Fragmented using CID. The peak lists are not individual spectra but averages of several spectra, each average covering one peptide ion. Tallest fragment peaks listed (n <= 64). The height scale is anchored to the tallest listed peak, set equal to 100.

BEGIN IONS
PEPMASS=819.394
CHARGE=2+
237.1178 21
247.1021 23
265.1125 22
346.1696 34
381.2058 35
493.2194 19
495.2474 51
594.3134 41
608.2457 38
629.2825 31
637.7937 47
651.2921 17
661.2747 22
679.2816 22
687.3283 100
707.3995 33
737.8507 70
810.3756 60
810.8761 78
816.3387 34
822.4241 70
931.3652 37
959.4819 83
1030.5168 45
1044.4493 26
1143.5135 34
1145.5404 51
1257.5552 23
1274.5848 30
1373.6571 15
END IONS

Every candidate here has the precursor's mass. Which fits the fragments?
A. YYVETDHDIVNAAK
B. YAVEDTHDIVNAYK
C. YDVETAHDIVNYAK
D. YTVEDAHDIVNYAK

YTVEDAHDIVNYAK (D). Matched ions (b and y): 1 for A, 14 for B, 16 for C and 23 for D.

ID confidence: secure
Fragment matches: {"a2": 237.1178, "b2-18": 247.1021, "b2": 265.1125, "b3-18": 346.1696, "y3": 381.2058, "b4": 493.2194, "y4": 495.2474, "y5": 594.3134, "b5": 608.2457, "b11(2+)": 629.2825, "y11(2+)": 637.7937, "a6": 651.2921, "b6-18": 661.2747, "b6": 679.2816, "y12(2+)": 687.3283, "y6": 707.3995, "y13(2+)": 737.8507, "p-18(2+)": 810.3756, "p-17(2+)": 810.8761, "b7": 816.3387, "y7": 822.4241, "b8": 931.3652, "y8": 959.4819, "y9": 1030.5168, "b9": 1044.4493, "b10": 1143.5135, "y10": 1145.5404, "b11": 1257.5552, "y11": 1274.5848, "y12": 1373.6571}